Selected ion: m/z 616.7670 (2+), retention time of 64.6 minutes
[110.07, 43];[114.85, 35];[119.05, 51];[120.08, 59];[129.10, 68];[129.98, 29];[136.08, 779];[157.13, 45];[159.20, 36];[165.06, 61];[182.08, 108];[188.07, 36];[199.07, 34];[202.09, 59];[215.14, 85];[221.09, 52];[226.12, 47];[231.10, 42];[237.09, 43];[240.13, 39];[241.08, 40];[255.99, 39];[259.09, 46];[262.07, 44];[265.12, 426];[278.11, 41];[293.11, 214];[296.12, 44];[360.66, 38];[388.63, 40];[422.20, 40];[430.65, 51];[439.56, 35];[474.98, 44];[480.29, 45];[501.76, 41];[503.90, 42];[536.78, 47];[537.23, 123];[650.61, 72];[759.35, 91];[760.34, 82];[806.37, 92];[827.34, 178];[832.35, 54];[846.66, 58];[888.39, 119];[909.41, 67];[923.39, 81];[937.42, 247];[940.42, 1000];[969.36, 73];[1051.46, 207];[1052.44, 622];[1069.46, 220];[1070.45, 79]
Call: YELDREMNY
Match probability: 99%
Mods: none
Error: +1.2 ppm
Bond coverage: 6 of 8
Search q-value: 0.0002
From protein: CREB3 regulatory factor (CREBRF, Q8IUR6)
Residues: 43-51
Neutral mass: 1231.519 Da
Order not shown by the fragments: D4-E6
Peak annotations: {"y7": 940.42, "imm. Y": 136.08, "y8-NH3": 1052.44, "a2": 265.12, "b7": 937.42, "y8": 1069.46, "b2": 293.11, "b8": 1051.46, "y6": 827.34, "y1": 182.08, "b6": 806.37, "y7-NH3": 923.39, "a7": 909.41, "y2": 296.12, "y2-H2O": 278.11}

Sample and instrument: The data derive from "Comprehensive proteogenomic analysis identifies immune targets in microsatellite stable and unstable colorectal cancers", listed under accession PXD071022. The sample is from Homo sapiens. Sample conditions: material: primary tumor tissue (colon); clinical group: colorectal signet ring cell carcinoma; extract: HLA class I peptides (W6/32 immunoprecipitation). Undigested sample; no protease applied. Instrument for these spectra: Orbitrap Ascend.